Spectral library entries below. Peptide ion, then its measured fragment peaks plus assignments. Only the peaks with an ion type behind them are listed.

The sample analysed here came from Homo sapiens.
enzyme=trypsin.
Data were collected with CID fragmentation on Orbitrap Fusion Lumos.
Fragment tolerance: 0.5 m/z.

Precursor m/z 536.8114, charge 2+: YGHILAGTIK
221.15	9	b2
340.15	13	b3-H2O
358.15	57	b3
359.08	13	b3 M+1
400.28	4	y4-H2O
418.25	23	y4
426.95	62	y8++
443.22	20	a4
471.28	30	b4
489.30	33	y5
490.33	10	y5 M+1
527.61	17	prec-H2O++
556.31	5	a5
584.28	26	b5
602.43	100	y6
603.43	28	y6 M+1
655.36	13	b6
712.40	3	b7
715.51	79	y7
716.53	27	y7 M+1
795.44	5	b8-H2O
813.46	4	b8
908.50	13	b9-H2O
926.56	6	b9
Confidence: confident, 99%